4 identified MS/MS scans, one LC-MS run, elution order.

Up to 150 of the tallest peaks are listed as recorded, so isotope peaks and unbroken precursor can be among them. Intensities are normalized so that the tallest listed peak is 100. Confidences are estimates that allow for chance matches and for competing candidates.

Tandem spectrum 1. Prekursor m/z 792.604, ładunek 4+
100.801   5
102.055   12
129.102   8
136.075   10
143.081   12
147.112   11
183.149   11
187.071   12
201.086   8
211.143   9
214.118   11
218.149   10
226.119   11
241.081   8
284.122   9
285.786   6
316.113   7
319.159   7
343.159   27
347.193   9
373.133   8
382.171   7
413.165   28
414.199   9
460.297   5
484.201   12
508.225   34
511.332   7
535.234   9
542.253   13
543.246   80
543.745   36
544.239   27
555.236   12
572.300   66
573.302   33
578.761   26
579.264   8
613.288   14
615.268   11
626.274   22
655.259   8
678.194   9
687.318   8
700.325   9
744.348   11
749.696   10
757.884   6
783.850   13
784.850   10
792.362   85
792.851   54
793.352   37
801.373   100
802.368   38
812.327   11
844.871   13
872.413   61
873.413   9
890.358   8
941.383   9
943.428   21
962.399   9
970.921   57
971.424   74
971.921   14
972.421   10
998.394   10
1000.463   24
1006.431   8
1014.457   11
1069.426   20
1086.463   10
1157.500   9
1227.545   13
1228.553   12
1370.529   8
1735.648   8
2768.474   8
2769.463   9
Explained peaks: {"102.055": "E immonium", "129.102": "y1-H2O", "143.081": "b2", "147.112": "y1", "187.071": "internal GE", "201.086": "internal AE", "214.118": "b3", "218.149": "y2", "226.119": "internal PQ", "284.122": "internal PGE", "316.113": "internal GEE", "343.159": "b4", "347.193": "y3", "373.133": "internal GEEG", "413.165": "internal PGEE", "414.199": "b5", "484.201": "internal PGEEA", "542.253": "b7", "555.236": "internal PGEEAA", "572.300": "y5", "573.302": "y5 M+1", "613.288": "b8", "687.318": "y6", "700.325": "b9", "744.348": "y7", "801.373": "y8", "872.413": "y9", "873.413": "y9 M+1", "943.428": "y10", "962.399": "y21-NH3++", "970.921": "y21++", "971.424": "y21++ M+1", "971.921": "y21++ M+2", "972.421": "y21++ M+3", "1000.463": "y11", "1006.431": "y22++", "1014.457": "b12", "1227.545": "b15", "1228.553": "b15 M+1"}
Possible peptides:
  AAAEAGAASGEQAAAPGEEAAAGEEGAAGGDPQEAK (very high)

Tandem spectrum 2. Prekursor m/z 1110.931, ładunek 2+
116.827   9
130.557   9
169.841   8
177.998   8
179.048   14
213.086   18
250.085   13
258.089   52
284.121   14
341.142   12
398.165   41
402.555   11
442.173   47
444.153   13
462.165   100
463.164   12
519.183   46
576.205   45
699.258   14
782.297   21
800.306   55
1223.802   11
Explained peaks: {"179.048": "y1", "213.086": "internal PD", "250.085": "y2", "258.089": "b2", "284.121": "internal PDA", "341.142": "internal GPDA", "442.173": "b4", "444.153": "y4-H2O", "462.165": "y4", "463.164": "y4 M+1", "519.183": "y5", "576.205": "y6", "699.258": "b6", "782.297": "b7-H2O", "800.306": "b7"}
Possible peptides:
  PC[Carbamidomethyl]PSPC[Carbamidomethyl]TPEQQESFGGPDAC[Carbamidomethyl] (high)

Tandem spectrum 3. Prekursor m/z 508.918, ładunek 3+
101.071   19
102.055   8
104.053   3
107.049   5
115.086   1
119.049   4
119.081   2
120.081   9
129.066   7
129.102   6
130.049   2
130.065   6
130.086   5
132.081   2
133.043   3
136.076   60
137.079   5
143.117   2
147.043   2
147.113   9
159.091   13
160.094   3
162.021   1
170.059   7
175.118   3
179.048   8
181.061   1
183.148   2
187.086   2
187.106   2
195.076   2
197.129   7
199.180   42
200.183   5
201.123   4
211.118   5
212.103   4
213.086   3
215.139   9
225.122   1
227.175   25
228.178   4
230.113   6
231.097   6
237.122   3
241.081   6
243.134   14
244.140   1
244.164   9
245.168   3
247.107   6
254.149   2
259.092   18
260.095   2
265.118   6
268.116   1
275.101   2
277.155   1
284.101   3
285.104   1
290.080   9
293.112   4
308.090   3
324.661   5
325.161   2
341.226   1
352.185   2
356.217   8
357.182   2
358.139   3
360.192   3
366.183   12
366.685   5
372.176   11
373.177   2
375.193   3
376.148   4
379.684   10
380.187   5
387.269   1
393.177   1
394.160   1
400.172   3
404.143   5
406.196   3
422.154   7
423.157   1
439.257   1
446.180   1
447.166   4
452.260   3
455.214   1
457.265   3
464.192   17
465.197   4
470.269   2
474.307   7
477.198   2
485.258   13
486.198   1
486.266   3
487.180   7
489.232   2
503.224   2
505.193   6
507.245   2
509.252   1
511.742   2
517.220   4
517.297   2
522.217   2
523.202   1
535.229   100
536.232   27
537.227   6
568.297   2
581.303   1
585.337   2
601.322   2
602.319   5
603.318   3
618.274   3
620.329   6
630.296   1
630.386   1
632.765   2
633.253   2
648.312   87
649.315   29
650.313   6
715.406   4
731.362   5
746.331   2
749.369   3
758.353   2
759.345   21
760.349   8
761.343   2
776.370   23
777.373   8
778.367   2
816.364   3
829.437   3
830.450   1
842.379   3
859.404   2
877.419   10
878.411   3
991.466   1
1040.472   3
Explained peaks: {"101.071": "Q immonium", "102.055": "E immonium", "133.043": "C(cam) immonium", "136.076": "Y immonium", "137.079": "Y immonium M+1", "179.048": "y1", "199.180": "a2", "200.183": "a2 M+1", "212.103": "internal TQ-H2O", "215.139": "internal LE-CO", "225.122": "internal LE-H2O", "227.175": "b2", "228.178": "b2 M+1", "230.113": "internal TQ", "231.097": "internal EE-CO", "237.122": "internal YT-CO", "241.081": "internal EE-H2O", "243.134": "internal LE", "247.107": "internal YT-H2O", "259.092": "internal EE", "260.095": "internal EE M+1", "265.118": "internal YT", "268.116": "y4++", "275.101": "internal EY-H2O", "290.080": "y2-H2O", "293.112": "internal EY", "308.090": "y2", "324.661": "y5++", "325.161": "y5++ M+1", "341.226": "internal LAR", "356.217": "b3", "372.176": "internal LEE", "373.177": "internal LEE M+1", "376.148": "internal EYT-H2O", "379.684": "y6-H2O++", "380.187": "y6-H2O++ M+1", "393.177": "internal YTQ", "394.160": "internal EYT", "404.143": "internal EEY-H2O", "422.154": "internal EEY", "423.157": "internal EEY M+1", "446.180": "y3-H2O", "447.166": "y3-NH3", "457.265": "a4", "464.192": "y3", "465.197": "y3 M+1", "470.269": "internal LARE", "485.258": "b4", "486.266": "b4 M+1", "511.742": "y8-H2O++", "517.220": "y4-H2O", "522.217": "internal EYTQ", "523.202": "internal EEYT", "535.229": "y4", "536.232": "y4 M+1", "630.296": "y5-H2O", "731.362": "b6-H2O", "749.369": "b6", "758.353": "y6-H2O", "759.345": "y6-NH3", "760.349": "y6-NH3 M+1", "776.370": "y6", "777.373": "y6 M+1", "877.419": "b7", "1040.472": "y8"}
Possible peptides:
  LLEEYTQLAREC[Carbamidomethyl] (very high)

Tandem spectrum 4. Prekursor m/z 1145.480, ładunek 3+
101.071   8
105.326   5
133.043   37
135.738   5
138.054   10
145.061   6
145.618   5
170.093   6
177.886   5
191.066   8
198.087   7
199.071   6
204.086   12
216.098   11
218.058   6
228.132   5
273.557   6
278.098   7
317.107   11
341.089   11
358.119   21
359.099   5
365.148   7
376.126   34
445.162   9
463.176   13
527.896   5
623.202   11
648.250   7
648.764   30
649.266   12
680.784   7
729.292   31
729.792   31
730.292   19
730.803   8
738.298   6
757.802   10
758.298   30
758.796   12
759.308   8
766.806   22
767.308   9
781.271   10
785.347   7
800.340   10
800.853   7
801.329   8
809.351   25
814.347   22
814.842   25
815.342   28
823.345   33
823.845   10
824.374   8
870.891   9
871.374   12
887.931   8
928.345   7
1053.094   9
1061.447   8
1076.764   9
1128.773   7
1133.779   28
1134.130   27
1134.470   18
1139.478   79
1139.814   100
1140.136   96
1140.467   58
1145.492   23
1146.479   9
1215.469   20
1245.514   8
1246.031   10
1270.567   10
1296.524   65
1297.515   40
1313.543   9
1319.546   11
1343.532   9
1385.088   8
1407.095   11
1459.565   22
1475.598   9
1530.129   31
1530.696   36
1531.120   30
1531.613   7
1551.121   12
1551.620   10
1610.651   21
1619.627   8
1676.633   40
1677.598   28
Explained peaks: {"101.071": "a1", "133.043": "C(cam) immonium", "145.061": "internal GS", "191.066": "y2", "198.087": "b2-H2O", "199.071": "b2-NH3", "216.098": "b2", "218.058": "internal GC[Carbamidomethyl]", "228.132": "internal VQ", "278.098": "y3", "317.107": "y4-H2O", "358.119": "b3-H2O", "359.099": "b3-NH3", "376.126": "b3", "445.162": "y5-H2O", "463.176": "y5", "623.202": "y6", "648.764": "y12++", "649.266": "y12++ M+1", "680.784": "b12++", "729.292": "b13-H2O++", "729.792": "b13-H2O++ M+1", "730.292": "b13-H2O++ M+2", "738.298": "b13++", "757.802": "b14-H2O++", "758.298": "b14-NH3++", "758.796": "b14-NH3++ M+1", "766.806": "b14++", "767.308": "b14++ M+1", "781.271": "y8", "814.347": "b15-H2O++", "814.842": "b15-NH3++", "815.342": "b15-NH3++ M+1", "823.345": "b15++", "823.845": "b15++ M+1", "870.891": "b16-H2O++", "871.374": "b16-NH3++", "928.345": "y9", "1061.447": "b19-NH3++", "1139.478": "precursor-H2O+++", "1139.814": "precursor-H2O+++ M+1", "1215.469": "b11-NH3", "1245.514": "b22-NH3++", "1296.524": "y12", "1343.532": "b12-NH3", "1459.565": "y13", "1475.598": "b13", "1530.129": "y28++", "1619.627": "y14", "1676.633": "y15"}
Possible peptides:
  QSC[Carbamidomethyl]PAGERC[Carbamidomethyl]SVQN[Deamidated]GLLGC[Carbamidomethyl]YPDRFGTC[Carbamidomethyl]QGSGD (high)

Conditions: Sample from Homo sapiens. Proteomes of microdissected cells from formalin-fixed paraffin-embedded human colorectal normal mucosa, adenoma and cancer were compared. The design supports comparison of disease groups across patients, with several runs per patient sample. Recorded for this sample: material: colorectal tissue, microdissected cells (FFPE); clinical group: normal mucosa. The technique used to fragment the peptides was HCD.